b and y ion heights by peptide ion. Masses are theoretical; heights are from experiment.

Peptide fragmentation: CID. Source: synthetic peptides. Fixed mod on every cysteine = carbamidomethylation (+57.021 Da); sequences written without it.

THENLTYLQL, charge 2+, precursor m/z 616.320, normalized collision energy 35
239.11=9 b2
260.16=208 y2
348.67=3 b6++
368.16=8 b3
373.24=195 y3
430.20=137 b7++
482.20=39 b4
486.74=824 b8++
536.31=301 y4
550.77=1000 b9++
565.80=6 y9++
595.28=245 b5
637.36=137 y5
696.33=344 b6
750.44=17 y6
859.39=634 b7
864.48=8 y7
972.48=593 b8
1100.54=73 b9

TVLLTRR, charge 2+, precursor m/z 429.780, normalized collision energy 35
175.12=841 y1
201.12=695 b2
273.18=131 y4++
314.21=357 b3
329.72=1000 y5++
331.22=79 y2
342.72=16 b6++
379.26=254 y6++
432.27=23 y3
528.34=551 b5
545.35=385 y4
658.44=580 y5
684.44=831 b6
757.50=6 y6

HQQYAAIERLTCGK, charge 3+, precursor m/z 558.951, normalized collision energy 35
197.60=6 b3++
204.13=32 y2
233.11=7 y4++
266.12=114 b2
279.13=5 b4++
289.65=2 y5++
314.65=28 b5++
350.16=8 b6++
364.16=55 y3
367.70=79 y6++
394.18=26 b3
406.71=8 b7++
432.22=28 y7++
465.21=64 y4
471.23=19 b8++
488.77=186 y8++
524.28=120 y9++
549.28=36 b9++
578.30=36 y5
605.82=39 b10++
628.28=52 b5
641.33=245 y11++
656.34=49 b11++
699.32=85 b6
705.36=905 y12++
734.40=54 y6
736.36=104 b12++
764.87=196 b13++
769.39=1000 y13++
812.40=26 b7
863.44=36 y7
941.45=26 b8
976.52=31 y8
1047.56=29 y9
1097.55=5 b9
1118.60=20 y10
1210.63=1 b10
1281.66=17 y11

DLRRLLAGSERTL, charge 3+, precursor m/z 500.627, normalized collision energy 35
193.11=5 b3++
195.13=2 y3++
229.12=61 b2
233.15=78 y2
271.16=202 b4++
303.17=29 y5++
327.71=101 b5++
331.68=53 y6++
367.20=75 y7++
384.25=336 b6++
385.22=248 b3
389.25=340 y3
419.77=127 b7++
423.74=657 y8++
480.28=535 y9++
491.79=269 b9++
518.29=135 y4
541.32=21 b4
556.31=477 b10++
558.33=231 y10++
605.33=298 y5
634.37=18 b11++
636.38=83 y11++
654.40=117 b5
662.35=1000 y6
684.89=137 b12++
692.92=22 y12++
733.38=749 y7
767.49=6 b6
838.53=4 b7
846.47=129 y8
895.55=2 b8
959.55=95 y9
982.58=1 b9
1111.62=3 b10

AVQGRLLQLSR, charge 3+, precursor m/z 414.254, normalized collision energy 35
131.58=4 y2++
171.11=1000 b2
175.12=82 y1
188.12=18 y3++
252.15=59 y4++
256.65=43 b5++
262.15=112 y2
299.17=540 b3
308.69=45 y5++
313.19=72 b6++
356.19=527 b4
365.23=55 y6++
375.24=346 y3
443.29=69 y7++
471.80=85 y8++
490.31=161 b9++
503.29=532 y4
512.29=43 b5
533.82=34 b10++
585.36=68 y10++
616.38=67 y5
625.38=41 b6
729.46=19 y6
738.46=56 b7
866.52=11 b8
885.56=1 y7
979.60=1 b9

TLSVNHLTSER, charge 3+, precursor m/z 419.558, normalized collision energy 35
175.12=3 y1
215.14=163 b2
302.17=9 b3
303.17=3 y5++
304.16=1 y2
326.67=2 b6++
371.70=2 y6++
383.22=11 b7++
391.19=8 y3
401.24=8 b4
428.72=14 y7++
478.25=20 y8++
492.24=23 y4
515.28=1 b5
521.77=1000 y9++
578.31=17 y10++
605.33=4 y5
652.34=2 b6
742.38=1 y6
856.43=1 y7

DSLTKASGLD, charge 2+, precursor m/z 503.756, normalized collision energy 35
134.04=1 y1
203.07=112 b2
247.13=46 y2
273.15=1 b5++
304.15=110 y3
308.67=1 b6++
316.15=96 b3
346.18=3 y7++
352.18=1 b7++
380.70=11 b8++
391.18=95 y4
402.73=262 y8++
417.20=231 b4
437.24=380 b9++
446.24=19 y9++
462.22=120 y5
545.29=59 b5
590.31=368 y6
616.33=95 b6
691.36=1000 y7
703.36=233 b7
760.38=93 b8
804.45=363 y8
873.47=365 b9
891.48=1 y9

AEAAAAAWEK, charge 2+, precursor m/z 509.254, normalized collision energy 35
147.11=11 y1
201.09=437 b2
272.12=284 b3
276.16=40 y2
338.18=2 y6++
343.16=220 b4
373.70=3 y7++
409.21=89 y8++
414.20=223 b5
462.23=167 y3
473.74=17 y9++
485.24=202 b6
533.27=292 y4
556.27=201 b7
604.31=475 y5
675.35=542 y6
742.35=54 b8
746.38=375 y7
817.42=1000 y8
871.39=83 b9
946.46=3 y9